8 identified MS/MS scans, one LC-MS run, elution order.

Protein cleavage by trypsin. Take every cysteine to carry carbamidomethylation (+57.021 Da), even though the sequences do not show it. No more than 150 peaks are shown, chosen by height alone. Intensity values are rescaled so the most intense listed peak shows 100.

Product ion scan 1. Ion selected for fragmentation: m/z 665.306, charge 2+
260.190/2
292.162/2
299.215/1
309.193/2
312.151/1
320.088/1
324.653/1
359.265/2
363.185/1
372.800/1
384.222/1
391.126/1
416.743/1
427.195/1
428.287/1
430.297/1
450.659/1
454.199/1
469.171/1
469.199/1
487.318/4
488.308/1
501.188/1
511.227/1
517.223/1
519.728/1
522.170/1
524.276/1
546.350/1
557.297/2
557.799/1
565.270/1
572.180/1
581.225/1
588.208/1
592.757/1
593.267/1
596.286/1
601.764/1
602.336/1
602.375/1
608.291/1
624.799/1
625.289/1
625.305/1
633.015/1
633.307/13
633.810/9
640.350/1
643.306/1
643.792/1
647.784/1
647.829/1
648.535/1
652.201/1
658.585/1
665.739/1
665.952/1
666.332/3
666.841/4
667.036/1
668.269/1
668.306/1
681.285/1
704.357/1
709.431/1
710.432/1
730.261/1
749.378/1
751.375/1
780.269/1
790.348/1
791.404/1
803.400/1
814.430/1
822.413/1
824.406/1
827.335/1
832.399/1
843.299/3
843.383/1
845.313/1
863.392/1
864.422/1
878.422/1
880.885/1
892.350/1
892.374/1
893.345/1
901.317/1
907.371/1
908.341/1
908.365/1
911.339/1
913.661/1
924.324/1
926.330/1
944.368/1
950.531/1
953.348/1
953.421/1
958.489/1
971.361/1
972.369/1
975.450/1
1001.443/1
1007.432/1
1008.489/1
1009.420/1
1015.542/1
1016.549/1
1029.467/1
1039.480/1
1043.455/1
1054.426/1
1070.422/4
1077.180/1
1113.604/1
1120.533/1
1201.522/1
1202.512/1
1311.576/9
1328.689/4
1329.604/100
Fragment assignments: 359.265 [y3+ +VIK], 430.297 [y4+ +A], 487.318 [y5+ +G], 749.378 [y7+ +M[Oxidation]D], 878.422 [y8+ +E], 519.728 [y9++ +C], 1201.522 [y10+ +Y], 292.162 [b2+ +KY], 843.299 [b6+], 450.659 [b7++ +G], 1070.422 [b9+ +AV], 953.348 [b8-H2O+], 633.307 [precursor-CH4SO++], 1329.604 [precursor+], 633.810 [precursor-CH4SO++ isotope]
Call: KYCEM[Oxidation]DGAVIK
Est. probability: 90%
Alternative assignments: none
Chemical formula: C56H92N14O19S2
Measured neutral mass: 1328.597 Da

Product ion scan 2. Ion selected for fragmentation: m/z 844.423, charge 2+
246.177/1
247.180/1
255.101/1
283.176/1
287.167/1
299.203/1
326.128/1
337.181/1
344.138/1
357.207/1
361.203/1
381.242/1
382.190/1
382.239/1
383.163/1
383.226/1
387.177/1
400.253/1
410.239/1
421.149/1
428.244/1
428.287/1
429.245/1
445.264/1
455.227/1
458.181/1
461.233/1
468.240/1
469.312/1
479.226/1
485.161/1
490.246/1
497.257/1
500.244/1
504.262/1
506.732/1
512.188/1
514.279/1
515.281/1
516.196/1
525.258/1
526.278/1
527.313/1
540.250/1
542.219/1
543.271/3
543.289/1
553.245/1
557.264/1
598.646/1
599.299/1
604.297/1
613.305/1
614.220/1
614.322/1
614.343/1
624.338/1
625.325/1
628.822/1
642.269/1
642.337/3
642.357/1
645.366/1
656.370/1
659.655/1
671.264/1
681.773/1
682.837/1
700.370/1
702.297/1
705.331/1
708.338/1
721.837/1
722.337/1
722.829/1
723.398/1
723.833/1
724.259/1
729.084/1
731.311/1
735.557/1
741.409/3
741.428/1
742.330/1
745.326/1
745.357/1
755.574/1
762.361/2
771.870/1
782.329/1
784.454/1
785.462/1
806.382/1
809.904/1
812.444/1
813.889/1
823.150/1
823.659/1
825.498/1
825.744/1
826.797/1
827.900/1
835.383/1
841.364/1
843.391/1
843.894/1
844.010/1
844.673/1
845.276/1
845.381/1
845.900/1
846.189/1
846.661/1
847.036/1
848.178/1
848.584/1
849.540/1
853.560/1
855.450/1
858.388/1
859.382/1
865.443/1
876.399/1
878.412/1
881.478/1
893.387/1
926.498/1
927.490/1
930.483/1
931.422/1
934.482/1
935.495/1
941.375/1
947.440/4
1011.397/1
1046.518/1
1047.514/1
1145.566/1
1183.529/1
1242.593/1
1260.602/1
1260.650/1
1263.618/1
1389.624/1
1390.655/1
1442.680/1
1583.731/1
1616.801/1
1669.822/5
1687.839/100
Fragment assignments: 246.177 [y2+ +VK], 361.203 [y3+ +D], 490.246 [y4+ +E], 604.297 [y5+ +N], 705.331 [y6+ +T], 762.361 [y7+ +G], 876.399 [y8+ +N], 947.440 [y9+ +A], 1046.518 [y10+ +V], 1145.566 [y11+ +V], 1260.602 [y12+ +D], 1389.624 [y13+ +E], 1616.801 [y15+ +KV], 299.203 [b3+ +AKV], 428.244 [b4+ +E], 543.271 [b5+ +D], 642.337 [b6+ +V], 741.409 [b7+ +V], 812.444 [b8+ +A], 926.498 [b9+ +N], 1442.680 [b14+], 721.837 [b14++], 745.326 [y7-NH3+], 858.388 [y8-H2O+], 1242.593 [y12-H2O+], 410.239 [b4-H2O+], 525.258 [b5-H2O+], 624.338 [b6-H2O+], 625.325 [b6-NH3+], 723.398 [b7-H2O+], 455.227 [b9-NH3++], 400.253 [a4+], 515.281 [a5+], 614.343 [a6+], 784.454 [a8+], 1687.839 [precursor+], 247.180 [y2+ isotope], 429.245 [b4+ isotope], 722.337 [b14++ isotope], 1047.514 [y10+ isotope]
Call: AKVEDVVANGTNEDVK
Est. probability: 90%
Alternative assignments: none
Chemical formula: C70H118N20O28
Measured neutral mass: 1686.831 Da

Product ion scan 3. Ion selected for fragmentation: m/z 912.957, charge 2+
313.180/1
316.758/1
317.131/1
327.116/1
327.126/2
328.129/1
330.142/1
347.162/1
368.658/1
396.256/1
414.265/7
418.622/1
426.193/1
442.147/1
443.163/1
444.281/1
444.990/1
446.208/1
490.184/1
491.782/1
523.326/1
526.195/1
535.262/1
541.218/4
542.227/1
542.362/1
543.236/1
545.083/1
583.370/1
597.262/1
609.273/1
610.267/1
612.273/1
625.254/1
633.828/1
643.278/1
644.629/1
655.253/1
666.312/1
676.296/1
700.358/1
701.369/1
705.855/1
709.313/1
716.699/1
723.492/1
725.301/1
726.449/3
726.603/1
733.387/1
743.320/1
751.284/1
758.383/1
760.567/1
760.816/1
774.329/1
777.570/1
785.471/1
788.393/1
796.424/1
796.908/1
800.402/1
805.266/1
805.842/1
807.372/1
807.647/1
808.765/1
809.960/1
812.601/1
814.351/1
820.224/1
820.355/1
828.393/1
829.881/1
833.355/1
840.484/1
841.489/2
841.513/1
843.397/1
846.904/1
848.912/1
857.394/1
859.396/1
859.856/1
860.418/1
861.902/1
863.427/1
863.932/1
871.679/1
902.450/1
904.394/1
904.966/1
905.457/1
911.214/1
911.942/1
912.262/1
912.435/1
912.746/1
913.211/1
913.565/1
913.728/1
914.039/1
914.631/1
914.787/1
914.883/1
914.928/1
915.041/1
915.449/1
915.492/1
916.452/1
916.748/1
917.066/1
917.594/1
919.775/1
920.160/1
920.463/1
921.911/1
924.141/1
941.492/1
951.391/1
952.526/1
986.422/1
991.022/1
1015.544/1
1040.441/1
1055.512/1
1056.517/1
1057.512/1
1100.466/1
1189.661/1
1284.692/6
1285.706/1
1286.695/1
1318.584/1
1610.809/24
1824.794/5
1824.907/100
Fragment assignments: 414.265 [y4+], 542.362 [y5+ +K], 726.449 [y7+ +PS], 840.484 [y8+ +N], 1284.692 [y12+], 700.358 [y13++ +D], 1610.809 [y15+ +PN], 863.427 [y16++ +D], 426.193 [b4+], 541.218 [b5+ +D], 709.313 [b7+ +PA], 396.256 [y4-H2O+], 796.908 [y15-H2O++], 1824.907 [precursor+], 327.126 [int DPN], 328.129 [int DPN isotope], 542.227 [b5+ isotope], 863.932 [y16++ isotope], 1285.706 [y12+ isotope]
Call: VDPNDPAFENPSKPIGK
Est. probability: 90%
Alternative assignments: none
Chemical formula: C81H125N21O27
Measured neutral mass: 1823.899 Da

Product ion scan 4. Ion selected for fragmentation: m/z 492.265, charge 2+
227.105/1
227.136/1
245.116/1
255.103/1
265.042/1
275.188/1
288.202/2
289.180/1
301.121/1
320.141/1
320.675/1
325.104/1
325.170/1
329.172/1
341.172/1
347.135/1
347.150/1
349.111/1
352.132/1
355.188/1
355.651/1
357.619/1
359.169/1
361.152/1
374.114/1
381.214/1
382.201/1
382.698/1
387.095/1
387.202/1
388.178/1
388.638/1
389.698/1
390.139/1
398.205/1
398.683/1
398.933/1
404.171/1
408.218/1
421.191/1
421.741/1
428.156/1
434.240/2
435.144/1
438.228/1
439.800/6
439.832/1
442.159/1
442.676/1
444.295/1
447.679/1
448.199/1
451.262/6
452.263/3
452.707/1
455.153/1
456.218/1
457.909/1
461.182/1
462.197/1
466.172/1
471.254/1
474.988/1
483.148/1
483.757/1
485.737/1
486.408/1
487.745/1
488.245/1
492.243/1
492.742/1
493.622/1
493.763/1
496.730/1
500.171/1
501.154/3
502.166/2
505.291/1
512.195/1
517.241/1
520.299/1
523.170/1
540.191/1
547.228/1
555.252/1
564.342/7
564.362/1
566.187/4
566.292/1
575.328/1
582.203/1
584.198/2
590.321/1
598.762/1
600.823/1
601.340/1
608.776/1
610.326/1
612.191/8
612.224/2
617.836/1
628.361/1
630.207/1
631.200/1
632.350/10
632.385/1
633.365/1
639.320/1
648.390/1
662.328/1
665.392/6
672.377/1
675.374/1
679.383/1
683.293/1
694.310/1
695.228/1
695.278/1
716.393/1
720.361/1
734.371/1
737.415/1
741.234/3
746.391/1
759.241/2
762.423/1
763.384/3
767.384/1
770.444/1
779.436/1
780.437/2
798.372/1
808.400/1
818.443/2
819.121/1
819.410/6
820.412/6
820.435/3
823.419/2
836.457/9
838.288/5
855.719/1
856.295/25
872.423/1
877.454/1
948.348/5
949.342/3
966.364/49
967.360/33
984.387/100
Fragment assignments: 288.202 [y2+ +LR], 451.262 [y3+ +Y], 564.342 [y4+ +I], 665.392 [y5+ +T], 779.436 [y6+ +N], 836.457 [y7+ +G], 434.240 [y3-NH3+], 381.214 [y6-H2O++], 818.443 [y7-H2O+], 483.757 [precursor-NH3++], 452.263 [y3+ isotope]
Call: FGNTIYLR
Est. probability: 90%
Alternative assignments: none
Chemical formula: C46H70N12O12
Measured neutral mass: 982.515 Da

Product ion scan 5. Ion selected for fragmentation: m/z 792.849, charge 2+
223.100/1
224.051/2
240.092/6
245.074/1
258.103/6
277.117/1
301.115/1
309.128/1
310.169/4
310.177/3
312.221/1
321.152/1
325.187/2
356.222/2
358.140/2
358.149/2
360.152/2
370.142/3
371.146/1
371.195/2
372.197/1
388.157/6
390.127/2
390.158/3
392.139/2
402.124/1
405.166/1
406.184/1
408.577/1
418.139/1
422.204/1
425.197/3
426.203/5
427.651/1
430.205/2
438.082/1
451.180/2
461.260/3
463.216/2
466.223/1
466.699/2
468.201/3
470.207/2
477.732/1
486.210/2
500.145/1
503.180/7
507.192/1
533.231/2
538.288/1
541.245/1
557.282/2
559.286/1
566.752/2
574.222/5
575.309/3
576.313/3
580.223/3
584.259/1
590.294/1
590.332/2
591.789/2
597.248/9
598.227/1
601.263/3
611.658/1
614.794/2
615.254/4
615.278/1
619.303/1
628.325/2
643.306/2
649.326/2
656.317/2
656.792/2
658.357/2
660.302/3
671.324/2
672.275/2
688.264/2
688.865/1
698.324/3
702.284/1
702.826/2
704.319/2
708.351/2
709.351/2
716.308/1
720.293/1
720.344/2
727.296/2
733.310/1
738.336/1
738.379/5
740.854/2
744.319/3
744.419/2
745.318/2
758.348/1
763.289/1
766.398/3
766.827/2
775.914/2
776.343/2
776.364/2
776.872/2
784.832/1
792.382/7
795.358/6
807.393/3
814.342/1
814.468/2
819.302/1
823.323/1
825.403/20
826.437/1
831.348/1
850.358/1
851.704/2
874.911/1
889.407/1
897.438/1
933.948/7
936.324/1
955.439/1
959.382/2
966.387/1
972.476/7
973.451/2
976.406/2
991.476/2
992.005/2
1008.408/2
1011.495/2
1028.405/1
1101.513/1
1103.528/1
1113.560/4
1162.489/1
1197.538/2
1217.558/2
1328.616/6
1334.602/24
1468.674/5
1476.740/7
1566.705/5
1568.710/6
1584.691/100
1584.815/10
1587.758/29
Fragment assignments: 310.177 [y2+ +YK], 425.197 [y3+ +D], 538.288 [y4+ +I], 766.398 [y6+ +DL], 897.438 [y7+ +M], 1011.495 [y8+ +N], 1197.538 [y10+ +DA], 1334.602 [y11+ +H], 388.157 [b3+ +SYH], 503.180 [b4+ +D], 574.222 [b5+ +A], 688.264 [b6+ +N], 819.302 [b7+ +M], 370.142 [b3-H2O+], 1584.691 [precursor+], 371.146 [b3-H2O+ isotope]
Call: SYHDANMDLIDYK
Est. probability: 90%
Alternative assignments: none
Chemical formula: C69H101N17O24S
Measured neutral mass: 1583.683 Da

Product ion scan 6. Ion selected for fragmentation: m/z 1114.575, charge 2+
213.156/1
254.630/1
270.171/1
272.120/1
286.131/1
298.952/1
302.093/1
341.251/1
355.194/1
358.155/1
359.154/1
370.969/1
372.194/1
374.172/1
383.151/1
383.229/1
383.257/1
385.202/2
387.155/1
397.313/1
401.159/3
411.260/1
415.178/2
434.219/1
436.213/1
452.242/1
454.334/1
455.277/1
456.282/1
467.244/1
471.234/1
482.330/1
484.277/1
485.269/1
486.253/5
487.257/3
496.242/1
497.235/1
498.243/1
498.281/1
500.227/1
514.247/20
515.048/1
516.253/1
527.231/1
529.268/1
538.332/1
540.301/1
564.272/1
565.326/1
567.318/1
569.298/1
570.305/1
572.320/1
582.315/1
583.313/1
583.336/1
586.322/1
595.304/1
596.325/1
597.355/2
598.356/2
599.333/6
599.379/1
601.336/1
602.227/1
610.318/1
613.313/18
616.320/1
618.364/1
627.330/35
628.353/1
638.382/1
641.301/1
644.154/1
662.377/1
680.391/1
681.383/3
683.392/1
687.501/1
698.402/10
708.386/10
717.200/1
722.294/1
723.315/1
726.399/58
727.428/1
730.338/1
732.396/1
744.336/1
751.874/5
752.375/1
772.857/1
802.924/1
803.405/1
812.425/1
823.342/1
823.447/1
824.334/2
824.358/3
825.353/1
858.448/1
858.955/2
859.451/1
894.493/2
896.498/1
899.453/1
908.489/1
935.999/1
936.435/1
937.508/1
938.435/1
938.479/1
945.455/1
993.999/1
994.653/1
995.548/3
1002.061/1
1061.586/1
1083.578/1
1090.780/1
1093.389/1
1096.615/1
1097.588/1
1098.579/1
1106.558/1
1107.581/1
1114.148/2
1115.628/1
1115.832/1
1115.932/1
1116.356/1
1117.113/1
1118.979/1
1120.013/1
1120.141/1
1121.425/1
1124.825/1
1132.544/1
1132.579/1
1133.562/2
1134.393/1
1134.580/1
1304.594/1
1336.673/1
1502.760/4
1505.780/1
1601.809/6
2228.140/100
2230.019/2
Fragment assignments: 434.219 [y3+ +CVR], 722.294 [y5+ +CQ], 823.342 [y6+ +T], 936.435 [y7+ +I], 1132.544 [y9+ +PV], 1502.760 [y13+], 751.874 [y13++], 1601.809 [y14+ +V], 935.999 [y17++ +GVI], 358.155 [b3+ +IED], 415.178 [b4+ +G], 514.247 [b5+ +V], 627.330 [b6+ +I], 726.399 [b7+ +V], 823.447 [b8+ +P], 894.493 [b9+ +A], 995.548 [b10+ +T], 496.242 [b5-H2O+], 708.386 [b7-H2O+], 486.253 [a5+], 599.333 [a6+], 698.402 [a7+], 2228.140 [precursor+], 272.120 [int DGV], 411.260 [int TPVI], 487.257 [a5+ isotope], 752.375 [y13++ isotope]
Call: IEDGVIVPATTPVITCQCVR
Est. probability: 90%
Alternative assignments: none
Chemical formula: C95H162N26O31S2
Measured neutral mass: 2227.135 Da

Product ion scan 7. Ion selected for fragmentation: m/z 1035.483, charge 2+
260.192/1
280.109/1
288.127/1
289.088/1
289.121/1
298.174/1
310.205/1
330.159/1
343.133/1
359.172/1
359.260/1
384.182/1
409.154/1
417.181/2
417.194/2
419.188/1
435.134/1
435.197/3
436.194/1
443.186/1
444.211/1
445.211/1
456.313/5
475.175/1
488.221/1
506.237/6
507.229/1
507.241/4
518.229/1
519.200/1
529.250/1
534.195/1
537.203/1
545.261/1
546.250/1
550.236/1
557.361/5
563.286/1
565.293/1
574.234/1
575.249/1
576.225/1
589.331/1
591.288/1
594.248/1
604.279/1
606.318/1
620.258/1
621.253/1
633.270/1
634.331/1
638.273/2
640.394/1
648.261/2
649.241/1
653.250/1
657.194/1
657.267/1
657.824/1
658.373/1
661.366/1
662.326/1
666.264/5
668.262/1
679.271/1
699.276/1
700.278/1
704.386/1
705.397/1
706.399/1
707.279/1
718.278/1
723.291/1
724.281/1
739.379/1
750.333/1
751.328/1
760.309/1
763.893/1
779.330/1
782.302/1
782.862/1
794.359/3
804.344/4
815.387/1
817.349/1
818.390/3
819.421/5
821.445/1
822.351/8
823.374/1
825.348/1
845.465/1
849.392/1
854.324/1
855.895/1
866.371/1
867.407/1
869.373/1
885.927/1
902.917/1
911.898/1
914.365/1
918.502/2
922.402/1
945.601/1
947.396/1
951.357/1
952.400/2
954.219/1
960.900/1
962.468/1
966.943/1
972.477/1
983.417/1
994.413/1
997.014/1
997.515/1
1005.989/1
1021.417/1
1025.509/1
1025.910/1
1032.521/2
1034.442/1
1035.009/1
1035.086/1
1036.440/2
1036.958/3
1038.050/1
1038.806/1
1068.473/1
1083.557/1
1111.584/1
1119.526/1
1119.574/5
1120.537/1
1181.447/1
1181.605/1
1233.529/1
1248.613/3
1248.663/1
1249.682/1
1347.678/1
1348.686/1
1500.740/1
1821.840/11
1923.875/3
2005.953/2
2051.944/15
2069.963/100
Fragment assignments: 260.192 [y2+ +IK], 359.260 [y3+ +V], 456.313 [y4+ +P], 557.361 [y5+ +T], 704.386 [y6+ +M[Oxidation]], 819.421 [y7+ +D], 918.502 [y8+ +V], 1032.521 [y9+ +N], 1119.574 [y10+ +S], 1248.613 [y11+ +E], 1347.678 [y12+ +V], 782.862 [y14++ +CG], 818.390 [y15++ +A], 1821.840 [y16+ +W], 435.197 [b3+ +FTW], 506.237 [b4+ +A], 666.264 [b5+ +C], 723.291 [b6+ +G], 822.351 [b7+ +V], 1923.875 [b17+], 640.394 [y6-CH4SO+], 902.917 [y16-NH3++], 417.194 [b3-H2O+], 488.221 [b4-H2O+], 648.261 [b5-H2O+], 804.344 [b7-H2O+], 1233.529 [b11-H2O+], 638.273 [a5+], 794.359 [a7+], 298.174 [int TPV], 445.211 [int M[Oxidation]TPV], 475.175 [int WACG], 519.200 [int TWAC], 507.241 [b4+ isotope], 1348.686 [y12+ isotope]
Call: FTWACGVESNVDM[Oxidation]TPVIK
Est. probability: 99%
Alternative assignments: none
Chemical formula: C91H140N22O29S2
Measured neutral mass: 2068.951 Da

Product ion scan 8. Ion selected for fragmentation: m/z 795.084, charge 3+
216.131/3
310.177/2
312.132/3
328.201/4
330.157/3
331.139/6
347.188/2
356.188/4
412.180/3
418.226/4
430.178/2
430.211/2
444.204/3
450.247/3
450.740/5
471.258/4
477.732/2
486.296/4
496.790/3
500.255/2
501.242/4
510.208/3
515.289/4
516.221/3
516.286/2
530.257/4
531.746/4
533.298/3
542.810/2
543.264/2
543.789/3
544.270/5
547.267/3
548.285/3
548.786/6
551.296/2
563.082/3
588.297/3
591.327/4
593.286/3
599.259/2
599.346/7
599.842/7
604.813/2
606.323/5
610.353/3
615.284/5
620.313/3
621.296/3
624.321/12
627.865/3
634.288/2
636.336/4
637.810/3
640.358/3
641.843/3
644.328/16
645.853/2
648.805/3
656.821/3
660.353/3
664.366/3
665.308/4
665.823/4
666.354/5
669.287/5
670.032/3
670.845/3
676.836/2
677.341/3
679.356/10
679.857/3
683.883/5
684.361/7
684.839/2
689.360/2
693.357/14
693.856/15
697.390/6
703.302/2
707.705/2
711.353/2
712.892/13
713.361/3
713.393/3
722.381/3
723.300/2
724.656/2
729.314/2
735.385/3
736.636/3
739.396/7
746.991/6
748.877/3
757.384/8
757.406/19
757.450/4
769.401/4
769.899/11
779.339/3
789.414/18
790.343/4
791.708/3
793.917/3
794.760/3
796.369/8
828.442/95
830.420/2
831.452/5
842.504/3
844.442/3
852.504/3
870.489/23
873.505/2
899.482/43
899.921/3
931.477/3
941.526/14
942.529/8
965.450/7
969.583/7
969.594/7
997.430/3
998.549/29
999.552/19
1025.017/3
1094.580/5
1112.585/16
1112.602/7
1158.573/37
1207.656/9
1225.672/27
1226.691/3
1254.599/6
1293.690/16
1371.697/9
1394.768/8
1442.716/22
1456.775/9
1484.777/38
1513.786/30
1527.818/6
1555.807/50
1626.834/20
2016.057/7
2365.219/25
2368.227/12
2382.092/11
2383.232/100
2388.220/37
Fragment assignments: 347.188 [y3+ +AEK], 418.226 [y4+ +A], 547.267 [y5+ +E], 660.353 [y6+ +L], 828.442 [y8+ +PA], 899.482 [y9+ +A], 450.247 [y9++], 998.549 [y10+ +V], 1158.573 [y11+ +C], 636.336 [y12++ +L], 1442.716 [y14+ +NG], 1513.786 [y15+ +A], 757.384 [y15++], 1626.834 [y16+ +I], 543.264 [b5+], 644.328 [b6+ +T], 757.406 [b7+ +I], 870.489 [b8+ +I], 941.526 [b9+ +A], 471.258 [b9++], 1112.602 [b11+ +NG], 1225.672 [b12+ +L], 693.357 [b13++ +C], 1484.777 [b14+ +V], 1555.807 [b15+ +A], 713.361 [y14-NH3++], 748.877 [y15-NH3++], 412.180 [b4-H2O+], 739.396 [b7-H2O+], 1094.580 [b11-H2O+], 548.285 [b11-NH3++], 1207.656 [b12-H2O+], 684.361 [b13-H2O++], 684.839 [b13-NH3++], 769.401 [b15-H2O++], 769.899 [b15-NH3++], 1456.775 [a14+], 1527.818 [a15+], 789.414 [precursor-NH3+++], 2383.232 [precursor+], 331.139 [int GLC], 356.188 [int IANG], 430.211 [int GLCV], 693.856 [b13++ isotope], 942.529 [b9+ isotope], 999.552 [y10+ isotope]
Call: EGKDLTIIANGLCVAPALEAAEK
Est. probability: 99%
Alternative assignments: none
Chemical formula: C103H175N27O35S
Measured neutral mass: 2382.230 Da